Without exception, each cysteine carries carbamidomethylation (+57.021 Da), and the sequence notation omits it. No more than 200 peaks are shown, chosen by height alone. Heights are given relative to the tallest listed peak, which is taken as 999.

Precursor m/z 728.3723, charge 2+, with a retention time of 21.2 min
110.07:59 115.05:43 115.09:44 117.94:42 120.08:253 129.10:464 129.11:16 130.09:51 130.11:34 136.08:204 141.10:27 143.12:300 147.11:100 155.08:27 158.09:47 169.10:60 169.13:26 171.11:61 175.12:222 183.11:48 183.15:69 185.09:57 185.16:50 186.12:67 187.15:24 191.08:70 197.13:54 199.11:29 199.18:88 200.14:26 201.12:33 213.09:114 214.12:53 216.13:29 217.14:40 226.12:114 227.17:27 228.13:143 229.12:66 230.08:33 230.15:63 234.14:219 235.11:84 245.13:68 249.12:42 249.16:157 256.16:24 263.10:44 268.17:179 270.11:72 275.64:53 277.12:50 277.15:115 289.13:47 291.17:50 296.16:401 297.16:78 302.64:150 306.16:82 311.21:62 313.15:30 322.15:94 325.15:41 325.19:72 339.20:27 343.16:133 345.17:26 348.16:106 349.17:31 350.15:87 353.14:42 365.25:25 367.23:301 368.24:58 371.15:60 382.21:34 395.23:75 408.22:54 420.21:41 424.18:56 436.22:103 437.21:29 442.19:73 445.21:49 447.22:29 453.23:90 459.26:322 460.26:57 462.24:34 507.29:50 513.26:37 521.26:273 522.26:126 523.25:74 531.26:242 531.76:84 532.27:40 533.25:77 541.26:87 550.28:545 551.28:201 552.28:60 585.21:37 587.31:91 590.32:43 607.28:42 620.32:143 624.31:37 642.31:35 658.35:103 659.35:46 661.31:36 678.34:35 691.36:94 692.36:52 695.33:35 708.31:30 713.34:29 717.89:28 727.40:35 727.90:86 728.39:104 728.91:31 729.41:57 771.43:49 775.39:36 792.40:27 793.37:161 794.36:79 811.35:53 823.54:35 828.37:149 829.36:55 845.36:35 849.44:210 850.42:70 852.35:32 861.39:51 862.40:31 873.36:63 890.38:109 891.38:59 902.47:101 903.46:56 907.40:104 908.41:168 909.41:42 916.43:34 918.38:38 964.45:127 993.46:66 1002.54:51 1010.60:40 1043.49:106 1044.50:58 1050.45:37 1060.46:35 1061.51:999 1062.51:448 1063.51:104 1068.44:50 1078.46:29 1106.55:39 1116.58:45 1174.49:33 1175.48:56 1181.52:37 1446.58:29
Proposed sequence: (pyro)-QLAVPDGTAVTADSK (confidence 0.99)
Elemental formula: C62H102N16O24; Mass error: +3.3 ppm; Matched intensity: 36%; Bonds covered: 12 of 14; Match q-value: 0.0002; Taxon: Brachypodium distachyon; Measured neutral mass: 1454.730 Da; Stretches of unproven order: Q1-A3
Assignments: 129.10 (y1-H2O); 130.09 (y1-NH3); 130.11 (y1-H2O M+1); 147.11 (y1); 197.13 (a2); 216.13 (y2-H2O); 234.14 (y2); 268.17 (a3); 270.11 (internal PDG); 296.16 (b3); 349.17 (y3); 367.23 (a4); 368.24 (a4 M+1); 395.23 (b4); 420.21 (y4); 442.19 (internal PDGTA); 521.26 (y5); 522.26 (y5 M+1); 531.26 (y11^2+); 531.76 (y11^2+ M+1); 532.27 (y11^2+ M+2); 541.26 (internal PDGTAV); 620.32 (y6); 691.36 (y7); 692.36 (y7 M+1); 775.39 (y8-NH3); 792.40 (y8); 849.44 (y9); 964.45 (y10); 1043.49 (y11-H2O); 1061.51 (y11); 1062.51 (y11 M+1); 1063.51 (y11 M+2)

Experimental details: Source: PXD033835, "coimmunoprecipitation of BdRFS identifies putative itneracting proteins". Sample from Brachypodium distachyon. The protease used was trypsin. Spectra were recorded on Q Exactive HF using HCD fragmentation.